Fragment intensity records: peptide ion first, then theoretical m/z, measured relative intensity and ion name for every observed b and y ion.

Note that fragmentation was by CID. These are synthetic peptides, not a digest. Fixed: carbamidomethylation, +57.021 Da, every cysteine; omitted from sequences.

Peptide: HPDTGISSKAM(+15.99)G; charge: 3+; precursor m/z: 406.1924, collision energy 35
[
223.075 Th, 11 <y(2)>
226.100 Th, 1 <b(4)^2>
235.119 Th, 7 <b(2)>
254.611 Th, 25 <b(5)^2>
255.123 Th, 25 <y(5)^2>
294.112 Th, 30 <y(3)>
298.639 Th, 1000 <y(6)^2>
311.153 Th, 302 <b(6)^2>
350.146 Th, 16 <b(3)>
354.669 Th, 427 <b(7)^2>
355.181 Th, 427 <y(7)^2>
383.692 Th, 45 <y(8)^2>
398.185 Th, 61 <b(8)^2>
422.207 Th, 77 <y(4)>
451.194 Th, 11 <b(4)>
462.233 Th, 42 <b(9)^2>
491.729 Th, 11 <y(10)^2>
508.215 Th, 673 <b(5)>
509.239 Th, 358 <y(5)>
571.269 Th, 143 <b(11)^2>
596.271 Th, 610 <y(6)>
621.299 Th, 420 <b(6)>
708.331 Th, 6 <b(7)>
709.355 Th, 4 <y(7)>
795.363 Th, 4 <b(8)>
]

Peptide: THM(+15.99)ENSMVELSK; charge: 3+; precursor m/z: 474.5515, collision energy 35
[
147.113 Th, 34 <y(1)>
174.118 Th, 3 <y(3)^2>
234.145 Th, 60 <y(2)>
238.639 Th, 25 <y(4)^2>
239.114 Th, 25 <b(2)>
258.100 Th, 10 <b(4)^2>
288.174 Th, 156 <y(5)^2>
315.121 Th, 109 <b(5)^2>
347.229 Th, 92 <y(3)>
353.694 Th, 138 <y(6)^2>
358.637 Th, 261 <b(6)^2>
386.149 Th, 302 <b(3)>
397.210 Th, 82 <y(7)^2>
424.157 Th, 328 <b(7)^2>
476.271 Th, 100 <y(4)>
515.192 Th, 31 <b(4)>
538.213 Th, 58 <b(9)^2>
575.340 Th, 1000 <y(5)>
592.270 Th, 11 <y(10)^2>
594.755 Th, 87 <b(10)^2>
629.235 Th, 114 <b(5)>
638.271 Th, 52 <b(11)^2>
706.380 Th, 207 <y(6)>
716.267 Th, 128 <b(6)>
793.412 Th, 55 <y(7)>
847.307 Th, 47 <b(7)>
907.455 Th, 1 <y(8)>
946.376 Th, 5 <b(8)>
1075.418 Th, 2 <b(9)>
]

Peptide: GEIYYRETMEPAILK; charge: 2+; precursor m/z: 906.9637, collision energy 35
[
260.197 Th, 34 <y(2)>
300.155 Th, 20 <b(3)>
373.281 Th, 61 <y(3)>
401.231 Th, 8 <y(7)^2>
444.318 Th, 19 <y(4)>
456.217 Th, 2 <b(7)^2>
463.219 Th, 10 <b(4)>
506.740 Th, 11 <b(8)^2>
516.276 Th, 2 <y(9)^2>
541.371 Th, 486 <y(5)>
572.261 Th, 4 <b(9)^2>
594.326 Th, 5 <y(10)^2>
626.282 Th, 10 <b(5)>
636.782 Th, 23 <b(10)^2>
670.413 Th, 60 <y(6)>
675.858 Th, 21 <y(11)^2>
685.308 Th, 70 <b(11)^2>
720.827 Th, 205 <b(12)^2>
757.390 Th, 52 <y(12)^2>
777.369 Th, 158 <b(13)^2>
782.383 Th, 79 <b(6)>
801.454 Th, 43 <y(7)>
813.932 Th, 477 <y(13)^2>
833.911 Th, 59 <b(14)^2>
878.453 Th, 11 <y(14)^2>
911.426 Th, 17 <b(7)>
1012.473 Th, 68 <b(8)>
1031.544 Th, 46 <y(9)>
1143.514 Th, 170 <b(9)>
1187.645 Th, 28 <y(10)>
1272.557 Th, 1000 <b(10)>
1350.709 Th, 40 <y(11)>
1369.609 Th, 24 <b(11)>
1440.646 Th, 249 <b(12)>
1513.772 Th, 17 <y(12)>
1553.730 Th, 352 <b(13)>
1626.856 Th, 3 <y(13)>
1666.815 Th, 180 <b(14)>
1755.899 Th, 1 <y(14)>
]

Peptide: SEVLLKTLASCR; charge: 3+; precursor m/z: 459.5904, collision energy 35
[
168.078 Th, 1 <y(2)^2>
175.119 Th, 7 <y(1)>
211.594 Th, 6 <y(3)^2>
217.082 Th, 235 <b(2)>
247.113 Th, 27 <y(4)^2>
303.655 Th, 33 <y(5)^2>
316.150 Th, 89 <b(3)>
335.150 Th, 17 <y(2)>
335.710 Th, 62 <b(6)^2>
354.179 Th, 65 <y(6)^2>
386.234 Th, 39 <b(7)^2>
418.226 Th, 61 <y(7)^2>
422.182 Th, 109 <y(3)>
429.234 Th, 110 <b(4)>
442.776 Th, 111 <b(8)^2>
474.768 Th, 129 <y(8)^2>
478.295 Th, 25 <b(9)^2>
493.219 Th, 212 <y(4)>
521.811 Th, 4 <b(10)^2>
531.310 Th, 368 <y(9)^2>
542.318 Th, 66 <b(5)>
580.845 Th, 1000 <y(10)^2>
601.826 Th, 10 <b(11)^2>
606.303 Th, 28 <y(5)>
645.366 Th, 11 <y(11)^2>
670.413 Th, 27 <b(6)>
707.350 Th, 55 <y(6)>
771.461 Th, 46 <b(7)>
884.545 Th, 15 <b(8)>
955.582 Th, 3 <b(9)>
]

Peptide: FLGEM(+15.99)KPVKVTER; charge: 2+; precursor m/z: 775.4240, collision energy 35
[
261.160 Th, 58 <b(2)>
304.162 Th, 36 <y(2)>
318.181 Th, 54 <b(3)>
361.681 Th, 12 <b(6)^2>
405.209 Th, 183 <y(3)>
410.207 Th, 17 <b(7)^2>
447.224 Th, 74 <b(4)>
478.798 Th, 28 <y(8)^2>
504.278 Th, 130 <y(4)>
552.316 Th, 138 <y(9)^2>
573.323 Th, 97 <b(10)^2>
594.259 Th, 97 <b(5)>
616.837 Th, 94 <y(10)^2>
632.373 Th, 127 <y(5)>
645.348 Th, 564 <y(11)^2>
688.368 Th, 58 <b(12)^2>
701.890 Th, 214 <y(12)^2>
722.354 Th, 277 <b(6)>
731.441 Th, 303 <y(6)>
819.407 Th, 7 <b(7)>
828.494 Th, 1000 <y(7)>
918.475 Th, 61 <b(8)>
956.589 Th, 236 <y(8)>
1046.570 Th, 36 <b(9)>
1103.624 Th, 104 <y(9)>
1145.639 Th, 67 <b(10)>
1232.667 Th, 9 <y(10)>
1246.686 Th, 147 <b(11)>
1289.688 Th, 80 <y(11)>
1375.729 Th, 102 <b(12)>
1402.772 Th, 52 <y(12)>
]

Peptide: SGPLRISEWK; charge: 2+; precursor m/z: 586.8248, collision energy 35
[
242.114 Th, 11 <b(3)>
256.153 Th, 1 <b(5)^2>
333.192 Th, 420 <y(2)>
355.198 Th, 6 <b(4)>
356.211 Th, 3 <b(7)^2>
409.730 Th, 1 <y(6)^2>
420.732 Th, 7 <b(8)^2>
462.235 Th, 13 <y(3)>
466.272 Th, 3 <y(7)^2>
511.299 Th, 52 <b(5)>
513.772 Th, 26 <b(9)^2>
514.798 Th, 104 <y(8)^2>
543.309 Th, 34 <y(9)^2>
549.267 Th, 32 <y(4)>
624.383 Th, 32 <b(6)>
662.351 Th, 32 <y(5)>
711.415 Th, 57 <b(7)>
818.452 Th, 17 <y(6)>
840.457 Th, 1000 <b(8)>
931.536 Th, 19 <y(7)>
1026.537 Th, 220 <b(9)>
1028.589 Th, 3 <y(8)>
]

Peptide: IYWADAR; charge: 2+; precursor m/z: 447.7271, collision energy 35
[
175.119 Th, 14 <y(1)>
246.156 Th, 54 <y(2)>
277.155 Th, 376 <b(2)>
309.653 Th, 42 <y(5)^2>
361.183 Th, 61 <y(3)>
391.185 Th, 34 <y(6)^2>
432.220 Th, 147 <y(4)>
463.234 Th, 63 <b(3)>
534.271 Th, 29 <b(4)>
618.299 Th, 1000 <y(5)>
649.298 Th, 48 <b(5)>
720.335 Th, 9 <b(6)>
781.363 Th, 49 <y(6)>
]

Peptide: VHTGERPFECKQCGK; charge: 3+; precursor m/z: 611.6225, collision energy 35
[
204.134 Th, 148 <y(2)>
237.135 Th, 495 <b(2)>
338.182 Th, 62 <b(3)>
340.677 Th, 30 <b(6)^2>
364.165 Th, 373 <y(3)>
389.204 Th, 17 <b(7)^2>
395.204 Th, 34 <b(4)>
462.738 Th, 193 <b(8)^2>
492.223 Th, 194 <y(4)>
524.246 Th, 86 <b(5)>
527.259 Th, 309 <b(9)^2>
577.260 Th, 276 <y(9)^2>
620.318 Th, 73 <y(5)>
655.311 Th, 25 <y(10)^2>
735.351 Th, 528 <b(12)^2>
748.343 Th, 158 <y(12)^2>
777.400 Th, 147 <b(7)>
780.349 Th, 735 <y(6)>
798.867 Th, 478 <y(13)^2>
815.367 Th, 256 <b(13)^2>
843.877 Th, 1000 <b(14)^2>
867.396 Th, 78 <y(14)^2>
909.392 Th, 724 <y(7)>
924.469 Th, 129 <b(8)>
1053.511 Th, 94 <b(9)>
1213.542 Th, 39 <b(10)>
1309.614 Th, 30 <y(10)>
]

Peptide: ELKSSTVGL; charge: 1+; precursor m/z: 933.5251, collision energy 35
[
288.192 Th, 4 <y(3)>
371.229 Th, 91 <b(3)>
389.239 Th, 4 <y(4)>
458.261 Th, 92 <b(4)>
476.271 Th, 19 <y(5)>
545.293 Th, 116 <b(5)>
563.304 Th, 51 <y(6)>
646.341 Th, 176 <b(6)>
691.398 Th, 778 <y(7)>
745.409 Th, 1000 <b(7)>
802.430 Th, 263 <b(8)>
804.483 Th, 197 <y(8)>
]